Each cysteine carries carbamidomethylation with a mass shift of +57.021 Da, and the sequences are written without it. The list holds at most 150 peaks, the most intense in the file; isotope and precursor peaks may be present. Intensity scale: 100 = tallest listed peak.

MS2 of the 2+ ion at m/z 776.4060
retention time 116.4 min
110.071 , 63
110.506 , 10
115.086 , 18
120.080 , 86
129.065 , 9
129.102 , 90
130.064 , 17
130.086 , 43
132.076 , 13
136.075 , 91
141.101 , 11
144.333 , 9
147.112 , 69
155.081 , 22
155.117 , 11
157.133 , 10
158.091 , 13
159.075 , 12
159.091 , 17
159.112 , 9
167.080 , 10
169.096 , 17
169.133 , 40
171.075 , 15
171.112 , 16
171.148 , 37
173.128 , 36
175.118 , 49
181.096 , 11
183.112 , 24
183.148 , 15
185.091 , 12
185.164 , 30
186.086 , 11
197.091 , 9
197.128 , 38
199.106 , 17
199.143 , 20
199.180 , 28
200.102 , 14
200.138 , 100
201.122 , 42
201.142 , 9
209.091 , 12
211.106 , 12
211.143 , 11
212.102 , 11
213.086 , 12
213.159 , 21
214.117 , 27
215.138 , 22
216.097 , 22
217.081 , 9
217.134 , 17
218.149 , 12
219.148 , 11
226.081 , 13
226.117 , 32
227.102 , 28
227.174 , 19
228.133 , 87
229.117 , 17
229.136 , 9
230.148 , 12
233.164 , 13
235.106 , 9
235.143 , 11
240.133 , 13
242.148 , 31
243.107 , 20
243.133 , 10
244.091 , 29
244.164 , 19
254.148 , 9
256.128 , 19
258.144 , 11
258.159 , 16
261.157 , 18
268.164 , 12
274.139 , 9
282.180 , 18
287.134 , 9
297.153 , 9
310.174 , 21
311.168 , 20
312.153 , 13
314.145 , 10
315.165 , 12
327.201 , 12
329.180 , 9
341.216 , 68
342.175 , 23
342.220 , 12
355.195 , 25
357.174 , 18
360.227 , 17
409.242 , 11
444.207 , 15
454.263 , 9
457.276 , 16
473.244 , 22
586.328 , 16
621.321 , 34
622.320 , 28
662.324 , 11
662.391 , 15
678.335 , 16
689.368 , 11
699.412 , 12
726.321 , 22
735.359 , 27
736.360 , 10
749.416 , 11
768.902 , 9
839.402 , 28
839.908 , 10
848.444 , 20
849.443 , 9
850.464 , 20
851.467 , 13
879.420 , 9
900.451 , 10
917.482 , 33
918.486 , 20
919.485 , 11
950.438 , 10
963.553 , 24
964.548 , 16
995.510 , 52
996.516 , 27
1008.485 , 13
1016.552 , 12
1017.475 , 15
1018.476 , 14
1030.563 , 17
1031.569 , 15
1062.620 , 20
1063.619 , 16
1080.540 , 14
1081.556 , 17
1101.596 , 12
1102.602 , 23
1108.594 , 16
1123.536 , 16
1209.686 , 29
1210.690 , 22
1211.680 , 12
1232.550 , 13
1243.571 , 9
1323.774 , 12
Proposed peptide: SLNEIFIGESLSSR
ID confidence: 0.99
Modifications: none
Molecular formula: C67H110N18O24
Calculated monoisotopic mass: 1550.7940 Da
Precursor mass error: +2.2 ppm
Share of listed intensity explained: 15%
Bonds covered: 8 of 13
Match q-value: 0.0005
Taxon: Sparus aurata
Neutral mass: 1550.797 Da
Order taken from the database: S1-L2, E9-S13
Peak labels:
120.080: immonium F
158.091: y1-NH3+
173.128: a2+
175.118: y1+
183.112: b2-H2O+
201.122: b2+
297.153: b3-H2O+
315.165: b3+
444.207: b4+
678.335: y6+
735.359: y7+
736.360: y7+ iso1
848.444: y8+
849.443: y8+ iso1
995.510: y9+
996.516: y9+ iso1
1108.594: y10+
Likely also present: NILFVITKPDVYK, charge 2, m/z 775.45; its peaks: y1+ 147.112, b2+ 228.133, y2+ 310.174, b3+ 341.216, y3+ 409.242, y5+ 621.321, y6+ 749.416, y7+ 850.464, y9+ 1062.620, y10+ 1209.686

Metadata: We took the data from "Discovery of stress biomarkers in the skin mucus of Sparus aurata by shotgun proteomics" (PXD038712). Sample origin: Sparus aurata. Experimental condition: material: skin mucus; treatment: hypoxia. The proteins had been digested by trypsin. The mass spectrometer used for acquisition was Q Exactive.